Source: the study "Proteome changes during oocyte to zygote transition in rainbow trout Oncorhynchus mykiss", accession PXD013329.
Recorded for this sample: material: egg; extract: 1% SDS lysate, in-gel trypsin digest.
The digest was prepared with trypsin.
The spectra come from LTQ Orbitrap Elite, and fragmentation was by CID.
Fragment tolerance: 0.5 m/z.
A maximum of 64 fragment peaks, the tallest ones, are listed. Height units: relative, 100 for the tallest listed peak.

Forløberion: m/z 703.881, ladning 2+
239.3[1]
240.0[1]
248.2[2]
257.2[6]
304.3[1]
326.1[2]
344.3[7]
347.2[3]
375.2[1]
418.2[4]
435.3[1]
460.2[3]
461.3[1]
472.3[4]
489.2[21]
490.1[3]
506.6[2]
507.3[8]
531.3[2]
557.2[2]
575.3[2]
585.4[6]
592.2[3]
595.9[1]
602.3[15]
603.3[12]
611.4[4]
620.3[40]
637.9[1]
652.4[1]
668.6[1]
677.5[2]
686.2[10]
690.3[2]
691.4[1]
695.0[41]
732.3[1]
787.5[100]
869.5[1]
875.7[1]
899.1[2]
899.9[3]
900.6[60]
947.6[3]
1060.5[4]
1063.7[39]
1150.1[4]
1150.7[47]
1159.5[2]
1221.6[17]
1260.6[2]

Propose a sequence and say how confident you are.
NAASYIPTEIVTK, very high

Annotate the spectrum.
y2 = 248.2; b3 = 257.2; b4-H2O = 326.1; b4 = 344.3; y3 = 347.2; b5-H2O = 489.2; b5 = 507.3; b6-H2O = 602.3; y11 2+ = 611.4; b6 = 620.3; prec-H2O 2+ = 695.0; y7 = 787.5; y8 = 900.6; b9 = 947.6; b10 = 1060.5; y9 = 1063.7; y10 = 1150.7; y11 = 1221.6; b12 = 1260.6